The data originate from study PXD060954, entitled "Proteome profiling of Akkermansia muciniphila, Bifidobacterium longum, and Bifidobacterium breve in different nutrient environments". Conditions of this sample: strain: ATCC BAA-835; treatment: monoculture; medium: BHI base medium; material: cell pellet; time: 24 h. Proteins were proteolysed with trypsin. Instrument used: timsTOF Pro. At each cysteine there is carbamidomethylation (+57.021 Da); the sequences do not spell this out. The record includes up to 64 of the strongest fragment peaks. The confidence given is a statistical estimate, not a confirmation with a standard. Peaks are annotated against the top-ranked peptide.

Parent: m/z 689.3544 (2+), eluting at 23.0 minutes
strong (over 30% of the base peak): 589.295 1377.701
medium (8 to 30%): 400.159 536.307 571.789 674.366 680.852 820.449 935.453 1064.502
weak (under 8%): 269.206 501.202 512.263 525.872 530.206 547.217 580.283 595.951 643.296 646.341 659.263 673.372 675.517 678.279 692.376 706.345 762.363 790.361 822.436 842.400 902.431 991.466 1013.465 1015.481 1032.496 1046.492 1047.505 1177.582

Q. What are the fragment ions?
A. y4 at 536.307, y5 +H at 673.372, y7 +DF at 935.453, y8 +E at 1064.502, y9 +L at 1177.582, y9(2+) at 589.295, b7 at 842.400, y8-H2O at 1046.492, y9-H2O(2+) at 580.283, prec at 1377.701, int. DFH at 400.159

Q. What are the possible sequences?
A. {"SLLEDFHFLEK": 0.99}

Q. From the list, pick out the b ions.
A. b7.

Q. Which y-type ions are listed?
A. y4, y5, y7, y8 and y9.

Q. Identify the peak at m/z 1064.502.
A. m/z 1064.502: y8, the last 8 residues (EDFHFLEK), charge 1+.

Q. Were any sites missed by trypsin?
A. Zero.